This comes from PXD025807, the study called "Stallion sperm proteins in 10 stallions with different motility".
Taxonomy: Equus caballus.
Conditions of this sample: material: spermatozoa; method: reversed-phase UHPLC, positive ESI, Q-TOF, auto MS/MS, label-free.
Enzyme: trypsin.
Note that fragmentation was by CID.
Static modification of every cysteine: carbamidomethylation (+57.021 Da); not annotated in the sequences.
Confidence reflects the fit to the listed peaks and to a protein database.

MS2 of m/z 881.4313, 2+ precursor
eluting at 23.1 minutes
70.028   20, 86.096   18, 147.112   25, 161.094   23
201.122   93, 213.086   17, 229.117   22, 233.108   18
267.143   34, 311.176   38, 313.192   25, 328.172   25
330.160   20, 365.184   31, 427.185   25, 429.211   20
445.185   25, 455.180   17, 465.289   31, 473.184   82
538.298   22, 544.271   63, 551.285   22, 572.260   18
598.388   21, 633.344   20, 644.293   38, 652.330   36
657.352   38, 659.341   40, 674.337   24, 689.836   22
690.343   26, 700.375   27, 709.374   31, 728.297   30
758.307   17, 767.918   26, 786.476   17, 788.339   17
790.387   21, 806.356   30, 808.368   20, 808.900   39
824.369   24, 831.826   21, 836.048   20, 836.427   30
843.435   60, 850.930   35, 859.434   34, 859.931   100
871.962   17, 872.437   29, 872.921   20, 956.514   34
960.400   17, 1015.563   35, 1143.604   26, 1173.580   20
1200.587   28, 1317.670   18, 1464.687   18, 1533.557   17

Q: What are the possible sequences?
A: ETVDPTYLWIGPNEK
Conf.: 99%

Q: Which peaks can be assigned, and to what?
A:
mz,ion
86.096,immonium L/I
147.112,y1
213.086,b2-H2O
330.160,b3
427.185,b4-H2O
445.185,b4
544.271,y5
551.285,y9-H2O^2
657.352,y6
659.341,y11^2
788.339,b7-H2O
806.356,b7
843.435,y7
872.437,prec-H2O^2
872.921,prec-NH3^2
956.514,y8
1200.587,b10-H2O
1317.670,y11

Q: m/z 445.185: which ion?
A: The annotation at m/z 445.185 is b4, which stands for the first 4 residues (ETVD), charge 1+.